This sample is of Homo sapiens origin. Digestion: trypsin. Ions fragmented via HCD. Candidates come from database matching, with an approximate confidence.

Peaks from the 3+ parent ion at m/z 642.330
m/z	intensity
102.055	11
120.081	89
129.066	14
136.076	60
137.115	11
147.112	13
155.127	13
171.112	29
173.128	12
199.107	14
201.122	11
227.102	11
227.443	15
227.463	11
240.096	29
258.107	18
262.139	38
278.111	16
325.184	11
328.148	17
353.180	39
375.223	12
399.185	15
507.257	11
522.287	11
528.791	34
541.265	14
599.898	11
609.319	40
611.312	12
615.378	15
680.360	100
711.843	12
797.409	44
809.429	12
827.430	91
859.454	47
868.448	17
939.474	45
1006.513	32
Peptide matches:
  EQIK[Carbamyl]SLNNQFASFIDK (confidence 0.90)
  [Carbamyl]-EQIKSLNNQFASFIDK (confidence 0.10)
Modifications: carbamylation on K4
Theoretical neutral mass: 1923.9690 Da
Matched intensity: 51%
Bond coverage: 8 of 15
Neutral mass: 1923.968 Da
Peak identities under the best match: a1 = 102.055, immonium F = 120.081, y1 = 147.112, internal-SL-28 = 173.128, internal-SL = 201.122, b2-18 = 240.096, b2 = 258.107, y2 = 262.139, b3-18 = 353.180, y3 = 375.223, y4 = 522.287, b9-17(2+) = 541.265, y5 = 609.319, b5-18 = 611.312, y6 = 680.360, y7 = 827.430